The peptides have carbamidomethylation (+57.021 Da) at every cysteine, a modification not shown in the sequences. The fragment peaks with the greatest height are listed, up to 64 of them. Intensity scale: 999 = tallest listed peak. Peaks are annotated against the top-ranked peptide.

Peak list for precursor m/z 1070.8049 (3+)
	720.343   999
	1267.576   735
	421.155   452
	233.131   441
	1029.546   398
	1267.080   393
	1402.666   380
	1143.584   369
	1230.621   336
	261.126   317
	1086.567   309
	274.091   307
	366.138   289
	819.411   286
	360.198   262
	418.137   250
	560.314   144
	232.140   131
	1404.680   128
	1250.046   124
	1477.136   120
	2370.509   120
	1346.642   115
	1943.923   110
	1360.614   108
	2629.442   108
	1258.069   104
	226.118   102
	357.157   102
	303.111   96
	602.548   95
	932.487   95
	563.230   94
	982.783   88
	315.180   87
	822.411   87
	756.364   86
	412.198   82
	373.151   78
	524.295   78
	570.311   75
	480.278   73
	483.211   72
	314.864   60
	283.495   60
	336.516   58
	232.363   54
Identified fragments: PQ internal (226.118) | y_2 (232.140) | a_2 (233.131) | b_2 (261.126) | CAA internal (303.111) | WK internal (315.180) | b_3-CH4SO (357.157) | y_3 (360.198) | PQW internal (412.198) | CAAD internal (418.137) | b_3 (421.155) | y_5 (560.314) | b_5 (563.230) | y_6 (720.343) | PQWKTD internal (756.364) | y_7 (819.411) | y_8 (932.487) | y_9 (1029.546) | y_10 (1086.567) | y_11 (1143.584) | y_12 (1230.621) | y_23-H2O²⁺ (1258.069) | y_23²⁺ (1267.080) | y_23²⁺ iso1 (1267.576) | y_14 (1402.666)
Proposed sequence: M(ox)LCAADPQWKTDSCQGDSGGPLVCSLQGR
Conf.: 0.99
PTMs: oxidation on M1; Explained intensity: 75%; Taxon: Homo sapiens

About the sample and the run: The sample analysed here came from Homo sapiens. Experimental condition: strain: MDA-MB-231; material: conditioned medium (secretome); method: SILAC, Q Exactive. For digestion, trypsin was used. The peptide ions were fragmented by HCD.